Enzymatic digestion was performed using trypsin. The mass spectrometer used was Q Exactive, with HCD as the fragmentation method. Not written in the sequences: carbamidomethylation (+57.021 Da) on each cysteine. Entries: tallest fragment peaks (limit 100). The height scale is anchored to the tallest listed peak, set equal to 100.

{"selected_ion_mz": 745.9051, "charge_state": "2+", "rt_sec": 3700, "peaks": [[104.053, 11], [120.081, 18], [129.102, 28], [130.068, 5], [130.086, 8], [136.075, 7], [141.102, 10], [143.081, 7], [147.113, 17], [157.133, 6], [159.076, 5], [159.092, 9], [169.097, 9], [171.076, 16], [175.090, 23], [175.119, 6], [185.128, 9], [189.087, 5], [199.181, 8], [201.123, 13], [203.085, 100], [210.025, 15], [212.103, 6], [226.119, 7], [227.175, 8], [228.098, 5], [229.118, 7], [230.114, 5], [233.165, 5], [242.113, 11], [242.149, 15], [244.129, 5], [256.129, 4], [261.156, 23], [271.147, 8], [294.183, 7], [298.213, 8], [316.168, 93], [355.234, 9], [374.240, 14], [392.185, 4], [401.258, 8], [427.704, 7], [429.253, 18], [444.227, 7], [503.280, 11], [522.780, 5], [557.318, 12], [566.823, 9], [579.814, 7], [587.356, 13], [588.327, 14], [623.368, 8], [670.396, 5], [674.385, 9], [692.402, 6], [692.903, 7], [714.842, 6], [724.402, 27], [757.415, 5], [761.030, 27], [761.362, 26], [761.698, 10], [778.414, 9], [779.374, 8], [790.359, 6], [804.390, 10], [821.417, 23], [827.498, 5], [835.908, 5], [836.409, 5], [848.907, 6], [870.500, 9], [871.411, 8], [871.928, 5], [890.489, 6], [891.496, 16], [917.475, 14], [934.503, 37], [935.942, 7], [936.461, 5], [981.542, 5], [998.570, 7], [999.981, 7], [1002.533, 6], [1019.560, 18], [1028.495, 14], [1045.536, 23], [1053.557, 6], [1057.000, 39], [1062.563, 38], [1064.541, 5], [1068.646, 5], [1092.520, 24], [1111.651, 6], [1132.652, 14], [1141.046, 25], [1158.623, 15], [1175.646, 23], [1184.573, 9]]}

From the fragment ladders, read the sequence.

The precursor ion at m/z 745.9051 carries charge 2+, so its neutral mass is 1489.796 Da.

y series, reading in from the C-terminus, initial value water plus a proton (19.018):
y1 147.113: +128.095 = K
y2 261.156: +114.043 = N
y3 374.240: +113.084 = L/I
y4 503.280: +129.040 = E
y5 674.385: +171.105 = K(+43.01)
y6 821.417: +147.032 = M(+15.99)
y7 934.503: +113.086 = L/I
y8 1062.563: +128.060 = Q
y9 1175.646: +113.083 = L/I
Delta mass, final y ion to intact peptide (MH+): 315.16 = a gap, left open

Take a proton (1.007) as the start and read the b series from the N-terminus:
b2 203.085: +202.078 = a gap that may be A + M, or D + S, or T + T (this step gives no order)
b3 316.168: +113.083 = L/I
b4 429.253: +113.085 = L/I
b5 557.318: +128.065 = Q
b6 670.396: +113.078 = L/I

Combined: [gap 202.078]LLQLM(ox)K(carb)ELNK. These steps give only the mass of each gap. Read L as L or I.

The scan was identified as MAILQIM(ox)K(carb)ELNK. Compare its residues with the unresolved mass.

MA weighs 202.078, for the gap of 202.078.
Calculated mass 1489.800 Da; observed 1489.796 Da.

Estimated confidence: 0.90
Ions assigned: 104.05 = M immonium, 129.10 = y1-H2O, 130.09 = y1-NH3, 147.11 = y1, 157.13 = int(AI-CO), 175.09 = a2, 185.13 = int(AI), 199.18 = int(IL-CO), 203.09 = b2, 227.18 = int(IL), 242.15 = int(LQ), 244.13 = y2-NH3, 261.16 = y2, 298.21 = int(AIL), 316.17 = b3, 355.23 = int(ILQ), 374.24 = y3, 401.26 = a4, 429.25 = b4, 503.28 = y4, 522.78 = y8-H2O^2, 557.32 = b5, 579.81 = y9-NH3^2, 588.33 = y9^2, 670.40 = b6, 674.39 = y5, 757.42 = y6-CH4SO, 804.39 = y6-NH3, 821.42 = y6, 870.50 = y7-CH4SO, 917.48 = y7-NH3, 934.50 = y7, 998.57 = y8-CH4SO, 1045.54 = y8-NH3, 1062.56 = y8, 1111.65 = y9-CH4SO, 1158.62 = y9-NH3, 1175.65 = y9